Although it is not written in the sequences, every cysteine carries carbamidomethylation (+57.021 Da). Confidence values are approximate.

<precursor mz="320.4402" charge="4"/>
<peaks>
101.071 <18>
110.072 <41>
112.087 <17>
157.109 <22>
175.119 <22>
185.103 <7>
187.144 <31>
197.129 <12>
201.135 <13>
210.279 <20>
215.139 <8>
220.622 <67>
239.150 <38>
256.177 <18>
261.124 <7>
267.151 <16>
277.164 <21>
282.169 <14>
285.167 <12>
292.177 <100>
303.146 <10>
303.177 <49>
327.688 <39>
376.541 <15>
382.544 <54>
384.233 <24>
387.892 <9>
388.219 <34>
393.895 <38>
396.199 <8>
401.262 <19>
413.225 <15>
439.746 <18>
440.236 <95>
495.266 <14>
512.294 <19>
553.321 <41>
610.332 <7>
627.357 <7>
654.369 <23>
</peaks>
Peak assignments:
- immonium Q, 101.071
- immonium H, 110.072
- immonium R-NH3, 112.087
- y1-H2O+, 157.109
- y1+, 175.119
- int(LT-CO), 187.144
- int(LT-H2O), 197.129
- int(LT), 215.139
- y3++, 220.622
- b2-NH3+, 239.150
- b2+, 256.177
- y4++, 277.164
- y2-H2O+, 285.167
- y2+, 303.177
- y5++, 327.688
- b3+, 384.233
- y9+++, 393.895
- int(RQQ), 413.225
- y7-NH3++, 439.746
- y3+, 440.236
- b4-NH3+, 495.266
- b4+, 512.294
- y4+, 553.321
- y5+, 654.369
ID: VRQQLTLHQR
P(correct): 99%
Modified residues: none; Elemental formula: C54H95N21O15; Matched intensity: 67%; Bonds covered: 9 of 9; Precursor neutral mass: 1277.732 Da; Order not fixed by the main ion series: none

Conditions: The sample material stems from Homo sapiens. Recorded for this sample: strain: U2OS; material: cells; method: Q Exactive HF; fraction: F6. The digestion used trypsin. Spectra were acquired by HCD fragmentation.